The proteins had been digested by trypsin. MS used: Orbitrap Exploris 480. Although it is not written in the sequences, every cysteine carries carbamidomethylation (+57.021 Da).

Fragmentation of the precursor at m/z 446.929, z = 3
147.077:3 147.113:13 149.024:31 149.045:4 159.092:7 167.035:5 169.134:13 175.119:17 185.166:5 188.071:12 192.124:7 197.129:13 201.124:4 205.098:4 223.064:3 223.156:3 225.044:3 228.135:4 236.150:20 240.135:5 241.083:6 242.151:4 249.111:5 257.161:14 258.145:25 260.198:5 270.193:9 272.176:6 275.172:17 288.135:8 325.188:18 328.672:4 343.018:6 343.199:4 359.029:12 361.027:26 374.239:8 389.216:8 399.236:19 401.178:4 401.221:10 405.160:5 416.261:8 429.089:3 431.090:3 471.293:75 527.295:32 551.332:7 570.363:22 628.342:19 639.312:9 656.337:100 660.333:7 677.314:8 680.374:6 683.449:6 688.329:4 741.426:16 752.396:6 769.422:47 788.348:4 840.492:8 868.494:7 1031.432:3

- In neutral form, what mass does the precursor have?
  Evaluating 3 × (m/z − 1.00728) gives 1337.765 Da.

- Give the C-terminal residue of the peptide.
  Lysine, K.

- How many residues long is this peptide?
  The peptide is 11 residues long.

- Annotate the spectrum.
  147.113,y1
275.172,y2
374.239,y3
471.293,y4
236.150,y4^2
570.363,y5
683.449,y6
270.193,b2
399.236,b3
527.295,b4
656.337,b5
328.672,b5^2
769.422,b6
868.494,b7
257.161,y2-H2O
258.145,y2-NH3
639.312,b5-NH3
752.396,b6-NH3
628.342,a5
741.426,a6
840.492,a7
169.134,int(VP-CO)
197.129,int(VP)
228.135,int(VQ)
325.188,int(PVQ)

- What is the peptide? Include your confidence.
  RLEQELVPVQK (0.99)

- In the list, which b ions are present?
  b2, b3, b4, b5, b6 and b7.

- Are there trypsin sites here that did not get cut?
  missed=1; after R1.

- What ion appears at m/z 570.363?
  m/z: 570.363 | Ion: y5 | Description: the last 5 residues (VPVQK), charge 1+